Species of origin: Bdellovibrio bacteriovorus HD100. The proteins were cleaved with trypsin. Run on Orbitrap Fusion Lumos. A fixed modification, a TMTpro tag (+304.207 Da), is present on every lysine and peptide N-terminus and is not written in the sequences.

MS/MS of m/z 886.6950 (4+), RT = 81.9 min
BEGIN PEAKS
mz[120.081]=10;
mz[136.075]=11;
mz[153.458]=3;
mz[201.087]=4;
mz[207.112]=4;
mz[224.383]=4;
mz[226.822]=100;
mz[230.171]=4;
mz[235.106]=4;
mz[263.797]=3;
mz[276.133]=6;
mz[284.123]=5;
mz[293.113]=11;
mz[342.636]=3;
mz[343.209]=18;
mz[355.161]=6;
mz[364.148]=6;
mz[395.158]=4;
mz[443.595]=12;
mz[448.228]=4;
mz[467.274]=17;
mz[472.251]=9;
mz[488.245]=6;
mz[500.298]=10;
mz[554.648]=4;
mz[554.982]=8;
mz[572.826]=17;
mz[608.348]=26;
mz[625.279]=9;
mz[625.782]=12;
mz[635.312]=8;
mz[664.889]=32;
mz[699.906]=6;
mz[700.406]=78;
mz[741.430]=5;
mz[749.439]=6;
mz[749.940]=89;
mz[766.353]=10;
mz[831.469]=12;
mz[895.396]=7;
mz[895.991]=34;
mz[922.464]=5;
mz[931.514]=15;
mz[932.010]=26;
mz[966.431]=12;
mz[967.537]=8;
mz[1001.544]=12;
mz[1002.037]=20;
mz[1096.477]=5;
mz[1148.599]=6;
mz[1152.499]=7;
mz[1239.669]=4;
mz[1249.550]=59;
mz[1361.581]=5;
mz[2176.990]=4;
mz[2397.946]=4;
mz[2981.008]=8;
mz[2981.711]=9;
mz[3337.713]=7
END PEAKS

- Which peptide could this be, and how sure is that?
  EYKDAIAVYEAASFQPGEAEMYEPAR - 0.99

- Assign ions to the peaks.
  immonium F 120.081
immonium Y 136.075
internal EA 201.087
internal SF-CO 207.112
internal SF 235.106
internal FQ 276.133
internal PGE 284.123
internal YE 293.113
y_3 343.209
internal PGEA 355.161
internal YEA 364.148
y_4 472.251
b_4++ 572.826
b_5++ 608.348
y_11++ 625.279
y_11++ 13C 625.782
y_5 635.312
b_6++ 664.889
b_7++ 700.406
b_8-NH3++ 741.430
b_8++ 749.940
y_6 766.353
b_9++ 831.469
y_7 895.396
b_10++ 895.991
b_11++ 931.514
b_11++ 13C 932.010
y_8 966.431
b_13-H2O++ 1001.544
b_13-NH3++ 1002.037
y_10 1152.499
y_11 1249.550

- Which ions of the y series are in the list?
  y3, y4, y5, y6, y7, y8, y10 and y11.